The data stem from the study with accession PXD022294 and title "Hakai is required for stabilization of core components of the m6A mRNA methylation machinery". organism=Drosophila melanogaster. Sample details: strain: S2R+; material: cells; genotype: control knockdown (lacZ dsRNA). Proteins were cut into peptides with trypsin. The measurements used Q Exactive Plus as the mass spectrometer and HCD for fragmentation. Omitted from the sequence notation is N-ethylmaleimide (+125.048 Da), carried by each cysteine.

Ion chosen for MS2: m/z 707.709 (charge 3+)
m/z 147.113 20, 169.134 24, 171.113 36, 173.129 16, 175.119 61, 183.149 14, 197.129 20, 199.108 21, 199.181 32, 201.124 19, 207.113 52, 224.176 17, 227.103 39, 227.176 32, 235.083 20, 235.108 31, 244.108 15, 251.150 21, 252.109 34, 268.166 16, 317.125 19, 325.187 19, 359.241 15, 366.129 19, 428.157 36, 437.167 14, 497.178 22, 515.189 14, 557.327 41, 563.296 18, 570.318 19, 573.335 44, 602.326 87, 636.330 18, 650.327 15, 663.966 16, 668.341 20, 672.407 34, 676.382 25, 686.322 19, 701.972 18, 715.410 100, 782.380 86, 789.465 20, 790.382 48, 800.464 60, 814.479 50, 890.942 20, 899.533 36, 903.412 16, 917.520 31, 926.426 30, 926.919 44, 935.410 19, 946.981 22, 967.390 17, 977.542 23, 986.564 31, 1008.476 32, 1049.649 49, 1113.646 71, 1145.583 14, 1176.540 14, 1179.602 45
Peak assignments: y1 at 175.12, b2 at 251.15, int PVQ at 325.19, y9++ at 557.33, y4 at 563.30, b7-H2O at 650.33, b7 at 668.34, y5 at 676.38, b8 at 782.38, y6 at 789.47, y7 at 917.52, b10 at 1008.48, y9-CH4SO at 1049.65, y9 at 1113.65
Top hit: LHSASTANPEPVQLIQLM[+15.9949]R (99%)
PTMs: oxidation on M18; Formula: C91H153N27O29S; Calculated mass: 2120.1048 Da; Backbone bonds with an ion: 9 of 18; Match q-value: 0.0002